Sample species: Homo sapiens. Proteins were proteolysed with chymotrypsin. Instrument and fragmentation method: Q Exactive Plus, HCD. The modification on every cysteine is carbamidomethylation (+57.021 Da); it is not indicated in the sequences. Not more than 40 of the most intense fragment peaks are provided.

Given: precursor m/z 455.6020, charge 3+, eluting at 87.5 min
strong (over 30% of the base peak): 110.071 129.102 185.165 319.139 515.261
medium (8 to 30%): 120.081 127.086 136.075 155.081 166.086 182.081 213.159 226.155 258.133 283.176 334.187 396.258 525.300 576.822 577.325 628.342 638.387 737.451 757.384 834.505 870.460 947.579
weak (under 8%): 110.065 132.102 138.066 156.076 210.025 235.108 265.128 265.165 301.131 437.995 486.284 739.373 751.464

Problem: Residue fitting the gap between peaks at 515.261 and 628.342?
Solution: The interval measures 113.081 and matches leucine or isoleucine (L/I), residue mass 113.084.

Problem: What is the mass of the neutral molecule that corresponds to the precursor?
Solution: 1363.784 Da, found by subtracting 1.00728 from the m/z and multiplying the difference by 3.

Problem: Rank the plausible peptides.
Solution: VIGPKIEIPVHY - 0.99

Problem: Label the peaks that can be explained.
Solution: imm. H = 110.071, int GP-CO = 127.086, imm. Y = 136.075, int GP = 155.081, y1 = 182.081, a2 = 185.165, b2 = 213.159, int PK = 226.155, y4++ = 258.133, int GPK = 283.176, y2-H2O = 301.131, y2 = 319.139, int PVH = 334.187, int IGPK = 396.258, y4 = 515.261, y10++ = 576.822, y10++ iso1 = 577.325, y5 = 628.342, b7 = 737.451, y6-H2O = 739.373, y6 = 757.384, y7 = 870.460, b9 = 947.579

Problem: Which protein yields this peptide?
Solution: GRB2-associated and regulator of MAPK protein 1 (GAREM1, Q9H706), residues 75 to 86.

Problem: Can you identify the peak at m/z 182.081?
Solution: The peak at m/z 182.081 comes from y1, that is, the last residue (Y), charge 1+.

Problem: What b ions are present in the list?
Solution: b2, b7 and b9.

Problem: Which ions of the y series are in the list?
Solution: y1, y2, y4, y5, y6, y7 and y10.